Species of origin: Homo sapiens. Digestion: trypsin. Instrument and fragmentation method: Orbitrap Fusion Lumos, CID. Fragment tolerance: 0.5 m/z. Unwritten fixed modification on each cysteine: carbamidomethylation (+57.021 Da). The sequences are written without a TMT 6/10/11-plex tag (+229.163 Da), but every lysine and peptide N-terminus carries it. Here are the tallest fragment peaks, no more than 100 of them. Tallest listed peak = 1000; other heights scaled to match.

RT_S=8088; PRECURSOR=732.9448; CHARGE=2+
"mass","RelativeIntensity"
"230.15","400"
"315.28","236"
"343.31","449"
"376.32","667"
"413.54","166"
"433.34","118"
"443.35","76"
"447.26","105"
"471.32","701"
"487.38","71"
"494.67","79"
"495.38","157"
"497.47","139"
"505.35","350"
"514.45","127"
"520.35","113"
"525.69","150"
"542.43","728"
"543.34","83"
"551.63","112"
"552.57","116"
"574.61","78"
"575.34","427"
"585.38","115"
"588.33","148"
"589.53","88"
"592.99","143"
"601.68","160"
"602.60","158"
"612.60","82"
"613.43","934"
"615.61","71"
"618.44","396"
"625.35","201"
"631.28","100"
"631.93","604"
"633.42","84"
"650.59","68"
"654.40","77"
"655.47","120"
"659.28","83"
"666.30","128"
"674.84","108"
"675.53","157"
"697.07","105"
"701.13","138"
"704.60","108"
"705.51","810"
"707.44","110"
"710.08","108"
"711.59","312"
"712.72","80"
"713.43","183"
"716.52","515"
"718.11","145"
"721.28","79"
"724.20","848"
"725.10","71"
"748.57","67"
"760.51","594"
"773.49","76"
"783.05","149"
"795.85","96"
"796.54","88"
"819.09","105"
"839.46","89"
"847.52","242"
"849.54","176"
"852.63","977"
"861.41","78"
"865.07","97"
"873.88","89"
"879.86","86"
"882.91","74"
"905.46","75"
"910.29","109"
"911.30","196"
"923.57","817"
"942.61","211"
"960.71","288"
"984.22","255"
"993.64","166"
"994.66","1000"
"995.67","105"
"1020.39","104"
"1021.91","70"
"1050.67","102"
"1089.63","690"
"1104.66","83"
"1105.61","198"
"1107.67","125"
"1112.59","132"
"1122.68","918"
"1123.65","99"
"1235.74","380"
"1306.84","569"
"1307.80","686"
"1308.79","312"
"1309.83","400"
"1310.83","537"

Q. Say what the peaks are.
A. 315.28 a1 | 343.31 b1 | 376.32 y1 | 443.35 a2 | 471.32 b2 | 487.38 y2-H2O | 505.35 y2 | 514.45 a3 | 542.43 b3 | 543.34 b3 isotope | 613.43 b4 | 618.44 y3 | 705.51 y4 | 724.20 precursor-H2O++ | 760.51 b5 | 847.52 b6 | 852.63 y5 | 905.46 y6-H2O | 923.57 y6 | 942.61 b7-H2O | 960.71 b7 | 994.66 y7 | 995.67 y7 isotope | 1089.63 b8 | 1104.66 y8-H2O | 1105.61 y8-NH3 | 1122.68 y8 | 1123.65 y8 isotope

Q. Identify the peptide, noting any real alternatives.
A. LQAAFSLEK
Match confidence: 99%